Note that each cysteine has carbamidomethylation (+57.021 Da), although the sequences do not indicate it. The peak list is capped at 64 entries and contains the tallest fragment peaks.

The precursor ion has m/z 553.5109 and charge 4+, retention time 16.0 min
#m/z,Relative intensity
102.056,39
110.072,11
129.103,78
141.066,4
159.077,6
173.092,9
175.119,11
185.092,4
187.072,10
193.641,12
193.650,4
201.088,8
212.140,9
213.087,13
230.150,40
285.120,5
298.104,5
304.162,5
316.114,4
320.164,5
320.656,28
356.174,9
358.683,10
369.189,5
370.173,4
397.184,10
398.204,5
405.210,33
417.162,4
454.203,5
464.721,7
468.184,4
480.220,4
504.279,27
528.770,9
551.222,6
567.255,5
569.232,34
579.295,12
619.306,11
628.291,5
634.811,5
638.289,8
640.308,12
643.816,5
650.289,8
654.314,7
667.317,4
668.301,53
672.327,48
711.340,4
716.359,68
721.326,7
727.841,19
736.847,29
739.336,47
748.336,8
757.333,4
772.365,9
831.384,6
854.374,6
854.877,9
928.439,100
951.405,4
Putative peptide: TSAHGN[+0.9840]VAEGETKPDPDVTER [firm, 99%]
Monoisotopic mass: 2210.0087 Da | Share of listed intensity explained: 81% | Bond coverage: 17 of 20 | Protein: Hemopexin (HPX, P02790) | Protein positions: 29-49 | Species: Homo sapiens | Measured neutral mass: 2210.014 Da | Residues the ladder does not order: T1-H4
Fragment annotation:
  102.056 immonium E
  110.072 immonium H
  141.066 internal SA-H2O
  159.077 internal SA
  173.092 internal AE-CO
  175.119 y1
  185.092 internal PD-CO
  187.072 internal EG
  201.088 internal AE
  212.140 internal TK-H2O
  213.087 internal PD
  230.150 internal TK
  285.120 b6^2+
  298.104 internal EGE-H2O
  304.162 y2
  316.114 internal EGE
  358.683 y6^2+
  369.189 a4
  370.173 b8^2+
  397.184 b4
  405.210 y3
  417.162 internal EGET
  454.203 b5
  464.721 y8^2+
  504.279 y4
  528.770 y9^2+
  551.222 b6-H2O
  569.232 b6
  579.295 y10^2+
  619.306 y5
  634.811 y11-H2O^2+
  640.308 a7
  643.816 y11^2+
  650.289 b7-H2O
  668.301 b7
  672.327 y12^2+
  711.340 a8
  716.359 y6
  721.326 b8-H2O
  727.841 y13-H2O^2+
  736.847 y13^2+
  739.336 b8
  748.336 b15^2+
  772.365 y14^2+
  831.384 y7
  854.374 b17^2+
  854.877 b17^2+ isotope
  928.439 y8

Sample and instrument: Organism: Homo sapiens. The method of fragmentation was HCD.